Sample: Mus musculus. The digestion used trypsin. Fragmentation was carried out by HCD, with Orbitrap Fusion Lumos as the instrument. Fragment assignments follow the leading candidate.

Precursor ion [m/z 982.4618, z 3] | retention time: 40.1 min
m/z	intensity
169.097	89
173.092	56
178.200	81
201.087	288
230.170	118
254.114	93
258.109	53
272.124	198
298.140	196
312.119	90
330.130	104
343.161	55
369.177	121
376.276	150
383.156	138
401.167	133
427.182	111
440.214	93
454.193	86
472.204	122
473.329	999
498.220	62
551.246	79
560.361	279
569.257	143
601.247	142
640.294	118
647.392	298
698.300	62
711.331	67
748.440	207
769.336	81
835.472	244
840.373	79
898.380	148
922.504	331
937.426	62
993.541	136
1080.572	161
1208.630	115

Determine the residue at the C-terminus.
K = lysine.

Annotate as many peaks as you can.
y1 376.276
y2 473.329
y3 560.361
y4 647.392
y5 748.440
y6 835.472
y7 922.504
y8 993.541
y9 1080.572
y11 1208.630
b2 201.087
b3 272.124
b4 401.167
b5 472.204
b6 601.247
b7 698.300
b8 769.336
b9 898.380
b3-18 254.114
b4-18 383.156
b5-18 454.193
a2 173.092
internal PA 169.097
internal AEG 258.109
internal AEP 298.140
internal EAE-18 312.119
internal EAE 330.130
internal AAEA 343.161
internal AEPA 369.177
internal EAEP 427.182
internal PSSPA 440.214
internal PAEPSS 569.257
whole tag 230.170

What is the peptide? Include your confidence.
EAAEAEPAEPSSPAAEAEGASASSTSSPK[TMT6plex] [0.99]

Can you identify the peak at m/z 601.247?
The peak at m/z 601.247 is the ion b6, which here means the first 6 residues (EAAEAE), charge 1+.